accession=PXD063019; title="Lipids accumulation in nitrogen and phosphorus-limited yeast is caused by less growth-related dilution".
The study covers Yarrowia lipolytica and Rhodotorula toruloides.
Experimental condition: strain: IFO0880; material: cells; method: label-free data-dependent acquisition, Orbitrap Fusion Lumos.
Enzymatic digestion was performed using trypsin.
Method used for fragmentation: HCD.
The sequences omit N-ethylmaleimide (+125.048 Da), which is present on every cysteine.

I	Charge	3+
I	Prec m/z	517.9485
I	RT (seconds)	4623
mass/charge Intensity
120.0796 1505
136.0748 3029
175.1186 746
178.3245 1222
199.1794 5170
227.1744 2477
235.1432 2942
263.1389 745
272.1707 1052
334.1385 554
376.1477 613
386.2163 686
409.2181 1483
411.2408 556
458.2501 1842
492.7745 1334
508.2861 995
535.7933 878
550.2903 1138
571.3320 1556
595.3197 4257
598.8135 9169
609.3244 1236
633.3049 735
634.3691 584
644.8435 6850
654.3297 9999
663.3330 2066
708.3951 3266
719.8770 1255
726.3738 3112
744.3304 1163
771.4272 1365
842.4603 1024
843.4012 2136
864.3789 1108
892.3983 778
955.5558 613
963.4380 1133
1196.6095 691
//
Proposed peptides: {"LLEPDYLHIWPR": "99%"}
Molecular formula: C75H110N18O18
Mass error: -0.6 ppm
Share of listed intensity explained: 55%
Bonds covered: 11 of 11
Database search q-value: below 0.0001
Protein: Kynurenine 3-monooxygenase (FGENESH: predicted gene_1.803, A0A0K3C8J6)
Precursor neutral mass: 1550.824 Da
Order not fixed by the main ion series: none
Assigned peaks:
mz,ion
136.0748,immonium Y
175.1186,y1
199.1794,a2
227.1744,b2
272.1707,y2
376.1477,int PDY
411.2408,y6++
458.2501,y3
492.7745,y7++
550.2903,y8++
571.3320,y4
598.8135,y9++
654.3297,y10-H2O++
663.3330,y10++
708.3951,y5
719.8770,y11++
1196.6095,y9